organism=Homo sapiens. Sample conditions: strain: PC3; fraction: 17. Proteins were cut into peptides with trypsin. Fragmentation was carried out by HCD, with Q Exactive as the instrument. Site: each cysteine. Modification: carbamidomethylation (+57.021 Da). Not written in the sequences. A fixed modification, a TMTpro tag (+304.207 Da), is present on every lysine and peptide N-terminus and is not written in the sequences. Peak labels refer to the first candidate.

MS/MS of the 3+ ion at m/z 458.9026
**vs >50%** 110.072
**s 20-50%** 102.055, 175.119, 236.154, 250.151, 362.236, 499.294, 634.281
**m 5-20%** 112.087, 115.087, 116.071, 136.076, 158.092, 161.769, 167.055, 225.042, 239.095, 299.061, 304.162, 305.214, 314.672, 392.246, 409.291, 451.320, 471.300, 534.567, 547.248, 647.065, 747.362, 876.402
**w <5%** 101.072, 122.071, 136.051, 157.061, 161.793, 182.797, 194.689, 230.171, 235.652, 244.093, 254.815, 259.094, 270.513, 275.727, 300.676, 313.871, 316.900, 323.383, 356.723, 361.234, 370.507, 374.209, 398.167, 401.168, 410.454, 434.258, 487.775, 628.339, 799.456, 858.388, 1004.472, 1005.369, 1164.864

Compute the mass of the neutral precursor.
Neutral mass = 3 × (m/z − 1.00728) = 1373.686 Da.

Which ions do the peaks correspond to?
175.119	y_1
304.162	y_2
547.248	y_4
634.281	y_5
747.362	y_6
876.402	y_7
362.236	b_1
499.294	b_2
250.151	b_2++
628.339	b_3
314.672	b_3++
158.092	y_1-NH3
858.388	y_7-H2O
471.300	a_2
244.093	int. NE
259.094	int. EE
102.055	E immonium
110.072	H immonium
112.087	R-NH3 immonium
305.214	cleaved tag

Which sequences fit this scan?
GHELSNEER, 0.99

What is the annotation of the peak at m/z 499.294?
The ion b_2 accounts for m/z 499.294: the first 2 residues (GH), charge 1+.